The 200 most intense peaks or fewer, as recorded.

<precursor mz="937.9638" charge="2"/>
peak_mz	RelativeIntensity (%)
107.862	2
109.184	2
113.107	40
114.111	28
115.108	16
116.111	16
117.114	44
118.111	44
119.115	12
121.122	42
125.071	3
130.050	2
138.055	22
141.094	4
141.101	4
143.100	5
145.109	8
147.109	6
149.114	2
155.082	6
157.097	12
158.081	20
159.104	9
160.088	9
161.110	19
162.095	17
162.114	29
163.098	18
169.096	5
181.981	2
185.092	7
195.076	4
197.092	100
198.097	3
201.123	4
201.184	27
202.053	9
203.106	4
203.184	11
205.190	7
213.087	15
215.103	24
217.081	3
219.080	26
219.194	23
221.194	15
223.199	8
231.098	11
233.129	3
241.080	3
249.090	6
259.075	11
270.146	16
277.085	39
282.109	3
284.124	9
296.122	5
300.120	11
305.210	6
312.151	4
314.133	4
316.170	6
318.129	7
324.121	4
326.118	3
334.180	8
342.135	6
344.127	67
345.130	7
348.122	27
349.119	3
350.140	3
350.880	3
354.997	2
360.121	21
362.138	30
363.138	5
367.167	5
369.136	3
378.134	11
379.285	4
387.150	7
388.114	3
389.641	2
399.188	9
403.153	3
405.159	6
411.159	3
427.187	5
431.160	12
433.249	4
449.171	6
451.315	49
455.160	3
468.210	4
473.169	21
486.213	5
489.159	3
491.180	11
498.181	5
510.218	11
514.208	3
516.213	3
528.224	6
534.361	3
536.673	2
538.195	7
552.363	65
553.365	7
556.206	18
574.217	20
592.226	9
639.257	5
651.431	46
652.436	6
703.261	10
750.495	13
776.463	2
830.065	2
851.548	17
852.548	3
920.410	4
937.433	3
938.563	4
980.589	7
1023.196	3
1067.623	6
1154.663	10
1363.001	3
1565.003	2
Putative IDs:
#1 [Acetyl]-TAM[Oxidation]ETESSETVVTK[iTRAQ8plex] | 99%
PTMs: acetylation on the N-terminus, oxidation on M3 and an iTRAQ 8-plex tag on K14; Chemical formula: C70[13C]7H131N18[15N]O32S; Theoretical neutral mass: 1873.9133 Da; Precursor error: -0.2 ppm; Cleavages seen: 12 of 13
Annotated peaks:
- y1 +K[iTRAQ8plex], 451.315
- y2 +T, 552.363
- y3 +V, 651.431
- y4 +V, 750.495
- y5 +T, 851.548
- y6 +E, 980.589
- y7 +S, 1067.623
- y8 +S, 1154.663
- b2 +[Acetyl]-TA, 215.103
- b3 +M[Oxidation], 362.138
- b4 +E, 491.180
- b5 +T, 592.226
- y2-18, 534.361
- b2-18, 197.092
- b3-18, 344.127
- b4-18, 473.169
- b5-18, 574.217
- b6-18, 703.261
- TV internal, 201.123
- ET-18 internal, 213.087
- ES internal, 217.081
- AM[Oxidation] internal, 219.080
- ET internal, 231.098
- M[Oxidation]E-28 internal, 249.090
- M[Oxidation]E-18 internal, 259.075
- M[Oxidation]E internal, 277.085
- TES-18 internal, 300.120
- TES internal, 318.129
- AM[Oxidation]E internal, 348.122
- M[Oxidation]ET-18 internal, 360.121
- M[Oxidation]ET internal, 378.134
- TESS internal, 405.159
- AM[Oxidation]ET internal, 449.171
- whole tag, 305.210
- reporter ion, 113.107
- reporter ion, 114.111
- reporter ion, 115.108
- reporter ion, 116.111
- reporter ion, 117.114
- reporter ion, 118.111
- reporter ion, 119.115
- reporter ion, 121.122
- b2-18 isotope, 198.097
- b3-18 isotope, 345.130
- b3 isotope, 363.138
- y2 isotope, 553.365
- y3 isotope, 652.436
- y5 isotope, 852.548

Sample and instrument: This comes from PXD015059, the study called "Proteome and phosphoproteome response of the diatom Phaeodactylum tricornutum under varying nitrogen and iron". The sample was taken from Phaeodactylum tricornutum. Sample conditions: material: cells. Proteins were proteolysed with trypsin. The instrument in this experiment was LTQ Orbitrap Velos.